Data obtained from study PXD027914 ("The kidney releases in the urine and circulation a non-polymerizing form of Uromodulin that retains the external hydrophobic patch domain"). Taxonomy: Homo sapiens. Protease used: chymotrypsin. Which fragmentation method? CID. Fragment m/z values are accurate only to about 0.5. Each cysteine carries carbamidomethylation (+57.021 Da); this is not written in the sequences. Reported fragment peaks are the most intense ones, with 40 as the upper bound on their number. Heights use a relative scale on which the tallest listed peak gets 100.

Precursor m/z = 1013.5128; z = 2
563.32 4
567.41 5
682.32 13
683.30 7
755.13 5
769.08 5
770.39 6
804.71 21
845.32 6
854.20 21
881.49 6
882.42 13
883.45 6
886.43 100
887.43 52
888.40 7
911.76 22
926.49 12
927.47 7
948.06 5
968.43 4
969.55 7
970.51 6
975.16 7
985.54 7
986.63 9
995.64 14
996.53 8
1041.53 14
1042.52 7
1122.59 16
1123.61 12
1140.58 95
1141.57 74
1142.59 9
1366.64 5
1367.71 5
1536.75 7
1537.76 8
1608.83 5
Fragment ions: 769.08 -> b14++, 770.39 -> b6, 804.71 -> b15++, 854.20 -> b16++, 886.43 -> y8, 887.43 -> y8 isotope, 911.76 -> b17++, 926.49 -> b8, 927.47 -> b8 isotope, 985.54 -> y9, 1041.53 -> b9, 1042.52 -> b9 isotope, 1122.59 -> b10-H2O, 1123.61 -> b10-H2O isotope, 1140.58 -> b10, 1141.57 -> b10 isotope, 1366.64 -> b12, 1367.71 -> y13-H2O, 1536.75 -> b14, 1537.76 -> b14 isotope
Top hit: ERLIEEGVDVPEGLAVDW, confident
Calculated mass: 2025.0055 Da
Error: +2.7 ppm
Intensity explained: 77%
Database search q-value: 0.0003
Source protein: Pro-epidermal growth factor (EGF, P01133)
Position in protein: 547-564
Measured neutral mass: 2025.011 Da
Termini: one end was not made by the enzyme